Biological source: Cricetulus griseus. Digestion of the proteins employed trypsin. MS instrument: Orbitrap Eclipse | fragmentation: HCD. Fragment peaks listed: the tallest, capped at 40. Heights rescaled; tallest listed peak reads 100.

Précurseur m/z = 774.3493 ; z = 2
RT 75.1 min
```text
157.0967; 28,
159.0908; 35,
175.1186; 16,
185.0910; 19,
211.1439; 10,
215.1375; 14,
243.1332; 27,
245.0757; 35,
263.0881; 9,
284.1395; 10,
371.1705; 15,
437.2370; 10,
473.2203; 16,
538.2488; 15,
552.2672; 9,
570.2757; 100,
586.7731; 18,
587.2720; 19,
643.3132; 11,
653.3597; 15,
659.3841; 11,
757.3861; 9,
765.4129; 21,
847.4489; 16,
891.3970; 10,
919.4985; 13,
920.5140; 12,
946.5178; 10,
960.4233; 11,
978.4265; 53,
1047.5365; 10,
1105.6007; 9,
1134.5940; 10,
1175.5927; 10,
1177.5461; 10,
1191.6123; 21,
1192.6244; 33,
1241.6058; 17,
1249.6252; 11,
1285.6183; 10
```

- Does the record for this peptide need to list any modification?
  Negative.

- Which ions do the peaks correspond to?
  * 263.0881 = y2+ +ED
* 473.2203 = y4+ +PL
* 570.2757 = y5+ +P
* 1177.5461 = y10+
* 185.0910 = b2+ +SP
* 371.1705 = b3+ +W
* 978.4265 = b8+
* 538.2488 = b9++ +P
* 586.7731 = b10++ +P
* 1285.6183 = b11+ +L
* 643.3132 = b11++
* 245.0757 = y2-H2O+
* 552.2672 = y5-H2O+
* 960.4233 = b8-H2O+
* 157.0967 = a2+
* 211.1439 = internal PL
* 215.1375 = internal LE-CO
* 243.1332 = internal LE
* 284.1395 = internal PW
* 437.2370 = internal PPLE
* 159.0908 = Imm-W
* 587.2720 = b10++ 13C

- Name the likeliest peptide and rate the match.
  SPWSNKYDPPLED, secure, 99%

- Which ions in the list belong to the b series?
  b2, b3, b8, b9, b10 and b11.

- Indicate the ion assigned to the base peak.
  Peak at m/z 570.2757, assigned y5+: the last 5 residues (PPLED), charge 1+.

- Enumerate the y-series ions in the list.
  y2, y4, y5 and y10.

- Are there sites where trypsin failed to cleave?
  1 (after K6).